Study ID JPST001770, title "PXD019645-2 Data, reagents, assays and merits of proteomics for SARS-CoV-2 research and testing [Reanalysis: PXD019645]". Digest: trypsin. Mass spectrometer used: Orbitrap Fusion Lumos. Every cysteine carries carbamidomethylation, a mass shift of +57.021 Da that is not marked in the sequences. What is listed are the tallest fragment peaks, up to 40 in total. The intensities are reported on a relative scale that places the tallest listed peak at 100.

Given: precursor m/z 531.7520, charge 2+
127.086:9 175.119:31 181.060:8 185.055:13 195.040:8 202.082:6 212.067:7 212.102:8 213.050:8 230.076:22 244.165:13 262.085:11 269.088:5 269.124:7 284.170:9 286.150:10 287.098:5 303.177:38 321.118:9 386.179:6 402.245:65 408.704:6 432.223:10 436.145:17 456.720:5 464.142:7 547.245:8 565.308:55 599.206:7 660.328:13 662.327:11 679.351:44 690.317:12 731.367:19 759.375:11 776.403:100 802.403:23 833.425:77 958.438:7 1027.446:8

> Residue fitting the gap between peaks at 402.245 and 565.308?
The gap equals 163.063 and corresponds to tyrosine (Y), which has a residue mass of 163.063.

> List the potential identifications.
DNGPNYVQR (confidence 0.99)

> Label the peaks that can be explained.
y1 = 175.119, a2 = 202.082, b2-H2O = 212.067, internal-PN = 212.102, b2-NH3 = 213.050, b2 = 230.076, b3-H2O = 269.088, internal-NGP = 269.124, y2-NH3 = 286.150, b3 = 287.098, y2 = 303.177, y3 = 402.245, y7-NH3++ = 408.704, y4 = 565.308, y5-NH3 = 662.327, y5 = 679.351, y6-NH3 = 759.375, y6 = 776.403, y7 = 833.425

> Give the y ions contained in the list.
y1, y2, y3, y4, y5, y6 and y7.